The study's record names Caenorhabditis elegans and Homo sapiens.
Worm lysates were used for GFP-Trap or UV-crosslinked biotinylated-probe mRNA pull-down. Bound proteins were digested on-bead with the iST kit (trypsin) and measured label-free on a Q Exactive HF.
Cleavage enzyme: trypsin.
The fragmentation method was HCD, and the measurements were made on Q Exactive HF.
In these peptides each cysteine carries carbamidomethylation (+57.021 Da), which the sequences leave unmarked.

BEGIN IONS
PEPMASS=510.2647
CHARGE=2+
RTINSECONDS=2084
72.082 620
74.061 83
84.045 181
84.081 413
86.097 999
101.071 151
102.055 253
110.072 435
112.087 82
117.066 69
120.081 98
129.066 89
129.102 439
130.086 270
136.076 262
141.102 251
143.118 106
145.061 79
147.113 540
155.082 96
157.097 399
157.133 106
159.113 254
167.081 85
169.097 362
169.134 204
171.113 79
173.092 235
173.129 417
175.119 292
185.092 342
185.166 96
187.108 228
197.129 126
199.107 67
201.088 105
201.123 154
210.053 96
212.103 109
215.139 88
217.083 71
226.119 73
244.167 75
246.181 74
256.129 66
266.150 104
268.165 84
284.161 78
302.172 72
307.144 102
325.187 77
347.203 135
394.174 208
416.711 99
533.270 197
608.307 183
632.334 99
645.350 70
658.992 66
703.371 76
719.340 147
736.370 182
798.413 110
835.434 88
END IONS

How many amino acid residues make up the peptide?
9 amino acid residues.

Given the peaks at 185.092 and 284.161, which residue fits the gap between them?
They sit 99.069 apart, and that matches valine (V) (residue mass 99.068).

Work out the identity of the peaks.
147.11 (y(1) +K); 307.14 (y(2) +C); 394.17 (y(3) +S); 608.31 (y(5) +TI); 736.37 (y(6) +Q); 835.43 (y(7) +V); 185.09 (b(2) +SP); 284.16 (b(3) +V); 129.10 (y(1)-H2O); 130.09 (y(1)-NH3); 719.34 (y(6)-NH3); 167.08 (b(2)-H2O); 266.15 (b(3)-H2O); 157.10 (a(2)); 302.17 (int. TIS); 325.19 (int. PVQ); 72.08 (imm V); 74.06 (imm T); 84.05 (imm Q-NH3); 84.08 (imm K-NH3); 86.10 (imm L/I); 101.07 (imm Q)

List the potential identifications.
1) SPVQTISCK	99%

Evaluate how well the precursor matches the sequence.
We calculate m/z 510.2631, so the error is +3.1 ppm.

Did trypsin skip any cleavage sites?
Zero missed sites.

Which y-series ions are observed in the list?
y1, y2, y3, y5, y6 and y7.